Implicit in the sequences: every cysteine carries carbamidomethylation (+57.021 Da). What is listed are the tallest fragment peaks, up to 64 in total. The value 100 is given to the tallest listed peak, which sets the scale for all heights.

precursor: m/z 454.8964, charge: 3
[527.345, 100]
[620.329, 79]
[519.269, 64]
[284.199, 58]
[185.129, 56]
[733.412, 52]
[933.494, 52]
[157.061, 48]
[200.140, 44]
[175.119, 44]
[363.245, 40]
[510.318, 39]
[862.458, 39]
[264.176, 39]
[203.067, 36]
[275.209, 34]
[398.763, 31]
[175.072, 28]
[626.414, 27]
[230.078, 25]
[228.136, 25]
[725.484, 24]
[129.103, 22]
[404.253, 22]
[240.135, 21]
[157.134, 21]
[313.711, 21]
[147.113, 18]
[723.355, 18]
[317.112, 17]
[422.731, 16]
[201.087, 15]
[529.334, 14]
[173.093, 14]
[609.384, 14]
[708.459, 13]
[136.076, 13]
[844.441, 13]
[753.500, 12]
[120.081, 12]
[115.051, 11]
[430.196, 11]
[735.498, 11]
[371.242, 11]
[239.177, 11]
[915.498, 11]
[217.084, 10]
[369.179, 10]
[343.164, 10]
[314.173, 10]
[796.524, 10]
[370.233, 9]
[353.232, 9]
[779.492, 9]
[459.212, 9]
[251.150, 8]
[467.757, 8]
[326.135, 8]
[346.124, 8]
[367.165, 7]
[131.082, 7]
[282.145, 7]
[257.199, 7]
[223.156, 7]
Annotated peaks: 147.113 y1 +K | 275.209 y2 +K | 404.253 y3 +E | 620.329 y5 +TD | 733.412 y6 +I | 862.458 y7 +E | 933.494 y8 +A | 203.067 b2 +SD | 317.112 b3 +N | 430.196 b4 +L | 129.103 y1-H2O | 257.199 y2-H2O | 844.441 y7-H2O | 422.731 y7-H2O^2 | 175.072 a2 | 314.173 int. LAE | 343.164 int. DNL | 346.124 int. TDE | 459.212 int. EITD
Assignment: SDNLAEITDEKK
Reliability: confident, 99%
Runners-up: none
Theoretical neutral mass: 1361.6674 Da; Share of listed intensity explained: 32%; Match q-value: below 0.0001; Protein: Calponin-like protein OV9M (clik-1, Q23050); Stretches of unproven order: S1-D2, T8-D9
Probable co-eluting peptide: LAVVPVRR/2 at m/z 455.30, with 175.119 y1 | 185.129 b2 | 284.199 b3 | 527.345 y4 | 626.414 y5 | 725.484 y6 | 796.524 y7

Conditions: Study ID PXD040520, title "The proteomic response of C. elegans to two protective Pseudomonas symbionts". The biological material was derived from Caenorhabditis elegans. Recorded for this sample: material: whole body; genotype: wild type; treatment: Pseudomonas lurida MYb11; time: 12 h post L4 (young adult); medium: peptone-free medium plates. Digest: trypsin. These are HCD spectra acquired on Orbitrap Fusion Lumos.